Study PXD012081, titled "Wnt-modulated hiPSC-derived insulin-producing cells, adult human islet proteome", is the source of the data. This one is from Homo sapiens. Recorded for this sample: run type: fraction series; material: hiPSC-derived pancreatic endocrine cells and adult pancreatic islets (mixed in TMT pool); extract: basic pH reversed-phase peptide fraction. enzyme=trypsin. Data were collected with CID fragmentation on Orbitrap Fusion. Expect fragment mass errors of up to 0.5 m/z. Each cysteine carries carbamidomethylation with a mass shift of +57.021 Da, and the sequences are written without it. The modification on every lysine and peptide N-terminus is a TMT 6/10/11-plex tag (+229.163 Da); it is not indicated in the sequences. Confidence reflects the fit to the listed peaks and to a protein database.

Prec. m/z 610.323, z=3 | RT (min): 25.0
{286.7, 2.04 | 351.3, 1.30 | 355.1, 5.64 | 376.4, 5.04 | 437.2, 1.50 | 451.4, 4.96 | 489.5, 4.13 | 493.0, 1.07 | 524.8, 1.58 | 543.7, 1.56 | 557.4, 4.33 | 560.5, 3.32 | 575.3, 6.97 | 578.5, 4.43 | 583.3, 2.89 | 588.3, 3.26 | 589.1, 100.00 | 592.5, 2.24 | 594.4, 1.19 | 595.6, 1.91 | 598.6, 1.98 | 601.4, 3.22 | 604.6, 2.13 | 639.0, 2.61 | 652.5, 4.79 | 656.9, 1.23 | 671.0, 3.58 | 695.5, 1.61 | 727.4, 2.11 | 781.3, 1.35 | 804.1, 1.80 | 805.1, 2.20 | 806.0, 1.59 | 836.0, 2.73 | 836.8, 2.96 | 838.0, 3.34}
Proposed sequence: ARDEAEM(ox)EYLK (very high, 99%)
Monoisotopic mass: 1827.9442 Da; Intensity explained: 64%; Bond coverage: 5 of 10; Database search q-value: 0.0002; Species: Homo sapiens; Stretches of unproven order: A1-D3, E4-E6, M7-E8
Fragment assignments: y1 (376.4); y2 (489.5); y3 (652.5); b3++ (286.7); b6++ (451.4); b8++ (589.1); b9++ (671.0); b10++ (727.4)